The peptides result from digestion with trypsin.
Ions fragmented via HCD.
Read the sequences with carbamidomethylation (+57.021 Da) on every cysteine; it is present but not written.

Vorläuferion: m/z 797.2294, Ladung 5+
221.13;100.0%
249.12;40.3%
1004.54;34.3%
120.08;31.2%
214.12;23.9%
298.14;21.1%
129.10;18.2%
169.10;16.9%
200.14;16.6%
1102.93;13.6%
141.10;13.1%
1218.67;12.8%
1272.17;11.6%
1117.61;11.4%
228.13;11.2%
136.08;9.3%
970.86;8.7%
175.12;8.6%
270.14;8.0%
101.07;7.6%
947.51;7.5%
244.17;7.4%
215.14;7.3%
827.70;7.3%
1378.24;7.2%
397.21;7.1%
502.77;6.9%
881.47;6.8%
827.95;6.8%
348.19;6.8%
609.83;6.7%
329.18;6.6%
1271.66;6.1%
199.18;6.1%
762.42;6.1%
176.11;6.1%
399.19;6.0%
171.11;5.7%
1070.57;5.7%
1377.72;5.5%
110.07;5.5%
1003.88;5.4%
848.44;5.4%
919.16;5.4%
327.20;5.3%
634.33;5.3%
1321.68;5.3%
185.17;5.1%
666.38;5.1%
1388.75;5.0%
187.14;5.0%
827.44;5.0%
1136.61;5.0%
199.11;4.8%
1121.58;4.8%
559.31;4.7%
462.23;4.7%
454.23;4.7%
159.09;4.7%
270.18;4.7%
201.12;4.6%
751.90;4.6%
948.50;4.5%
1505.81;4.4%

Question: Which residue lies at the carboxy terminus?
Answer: Residue: arginine (R).

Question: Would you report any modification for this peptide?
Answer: Negative.

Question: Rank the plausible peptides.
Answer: TFVNITPAEVGVLVGKDRSSFYVNGLTLGGQKCSVIR - 0.99

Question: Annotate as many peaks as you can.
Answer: 101.07 [imm Q] | 120.08 [imm F] | 136.08 [imm Y] | 141.10 [internal PA-CO] | 169.10 [internal PA] | 171.11 [internal GL] | 175.12 [y1] | 187.14 [internal IT-CO] | 199.11 [internal TP] | 200.14 [internal NI-CO] | 214.12 [internal VN] | 215.14 [internal IT] | 221.13 [a2] | 228.13 [internal NI] | 249.12 [b2] | 270.14 [internal TPA] | 270.18 [internal GVL] | 298.14 [internal PAE] | 327.20 [internal VNI] | 329.18 [internal NIT] | 348.19 [b3] | 397.21 [internal PAEV] | 399.19 [internal TPAE] | 454.23 [internal PAEVG] | 462.23 [b4] | 502.77 [y9++] | 559.31 [y10++] | 609.83 [y11++] | 634.33 [y5] | 666.38 [y12++] | 751.90 [y14++] | 762.42 [y6] | 827.44 [b23+++] | 947.51 [y8] | 970.86 [y27+++] | 1003.88 [y28+++] | 1004.54 [y9] | 1070.57 [y30+++] | 1102.93 [y31+++] | 1117.61 [y10] | 1121.58 [y20++] | 1136.61 [y32+++] | 1218.67 [y11] | 1271.66 [y23++] | 1272.17 [y23++ isotope] | 1377.72 [y25++] | 1388.75 [y13]

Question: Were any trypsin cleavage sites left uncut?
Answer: 3: after K16, R18 and K32.